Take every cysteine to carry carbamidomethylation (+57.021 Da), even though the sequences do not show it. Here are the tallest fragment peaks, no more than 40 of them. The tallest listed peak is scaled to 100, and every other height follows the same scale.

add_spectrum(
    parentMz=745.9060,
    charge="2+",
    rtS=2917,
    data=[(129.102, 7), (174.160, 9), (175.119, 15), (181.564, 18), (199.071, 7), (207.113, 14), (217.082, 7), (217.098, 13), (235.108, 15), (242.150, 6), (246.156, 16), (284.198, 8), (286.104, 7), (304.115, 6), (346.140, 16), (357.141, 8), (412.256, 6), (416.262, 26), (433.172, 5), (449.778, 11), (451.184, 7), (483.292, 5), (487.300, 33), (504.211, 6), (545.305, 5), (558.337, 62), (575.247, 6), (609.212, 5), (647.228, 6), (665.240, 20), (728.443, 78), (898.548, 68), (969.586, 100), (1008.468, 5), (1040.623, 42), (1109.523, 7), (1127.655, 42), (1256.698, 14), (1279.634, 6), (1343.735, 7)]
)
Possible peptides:
1. FSESAAK[Acetyl]K[Acetyl]AAGLAR (good)
Mods: acetylation on K7 and acetylation on K8; Chemical formula: C65H107N19O21; Explained intensity: 86%; Source protein: Protein LSO2 (LSO2, Q3E772); Observed mass: 1489.797 Da; Order not fixed by the main ion series: G11-L12
Assigned peaks: 175.119 (y(1)), 199.071 (internal-SE-H2O), 207.113 (a(2)), 217.082 (internal-SE), 217.098 (b(2)-H2O), 235.108 (b(2)), 242.150 (internal-AK[Acetyl]), 246.156 (y(2)), 286.104 (internal-SES-H2O), 304.115 (internal-SES), 346.140 (b(3)-H2O), 412.256 (internal-AK[Acetyl]K[Acetyl]), 416.262 (y(4)), 433.172 (b(4)-H2O), 449.778 (y(8)++), 451.184 (b(4)), 483.292 (internal-AAK[Acetyl]K[Acetyl]), 487.300 (y(5)), 504.211 (b(5)-H2O), 558.337 (y(6)), 575.247 (b(6)-H2O), 728.443 (y(7)), 898.548 (y(8)), 969.586 (y(9)), 1040.623 (y(10)), 1127.655 (y(11)), 1256.698 (y(12)), 1343.735 (y(13))

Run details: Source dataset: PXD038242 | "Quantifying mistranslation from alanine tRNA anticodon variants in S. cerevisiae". The sample derives from Saccharomyces cerevisiae. Conditions of this sample: material: cells; medium: medium lacking leucine and uracil. Digestion protease: trypsin. MS instrument: Orbitrap Eclipse | fragmentation: HCD.